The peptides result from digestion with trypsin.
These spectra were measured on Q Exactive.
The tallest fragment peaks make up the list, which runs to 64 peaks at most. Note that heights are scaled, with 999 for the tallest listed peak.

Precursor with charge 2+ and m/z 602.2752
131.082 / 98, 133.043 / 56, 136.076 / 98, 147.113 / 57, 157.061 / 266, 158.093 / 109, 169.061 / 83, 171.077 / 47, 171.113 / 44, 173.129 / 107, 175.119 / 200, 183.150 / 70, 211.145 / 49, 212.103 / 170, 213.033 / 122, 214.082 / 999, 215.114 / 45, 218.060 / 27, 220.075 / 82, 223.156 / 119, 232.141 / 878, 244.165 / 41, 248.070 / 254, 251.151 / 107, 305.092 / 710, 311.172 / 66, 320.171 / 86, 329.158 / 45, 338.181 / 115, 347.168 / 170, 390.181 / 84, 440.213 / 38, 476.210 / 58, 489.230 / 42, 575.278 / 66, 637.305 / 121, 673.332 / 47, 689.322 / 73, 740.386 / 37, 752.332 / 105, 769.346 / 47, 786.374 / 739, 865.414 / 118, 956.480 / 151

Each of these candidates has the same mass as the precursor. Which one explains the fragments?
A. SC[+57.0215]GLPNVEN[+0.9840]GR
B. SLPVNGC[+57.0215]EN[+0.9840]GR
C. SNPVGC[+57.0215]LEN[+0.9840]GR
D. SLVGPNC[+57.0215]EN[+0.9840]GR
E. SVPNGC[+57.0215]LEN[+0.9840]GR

Answer: A, SC[+57.0215]GLPNVEN[+0.9840]GR. b and y ions with a match: 10 for A, 4 for B, 4 for C, 4 for D and 4 for E.

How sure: 0.99
Assignments:
133.043 → imm. C(cam)
158.093 → y1-NH3+
171.113 → int GL
175.119 → y1+
183.150 → int LP-CO
211.145 → int LP
212.103 → int PN
215.114 → y2-NH3+
218.060 → int C[+57.0215]G
220.075 → a2+
232.141 → y2+
248.070 → b2+
305.092 → b3+
311.172 → int PNV
329.158 → y3-H2O+
347.168 → y3+
440.213 → int PNVE
476.210 → y4+
575.278 → y5+
689.322 → y6+
769.346 → y7-NH3+
786.374 → y7+
956.480 → y9+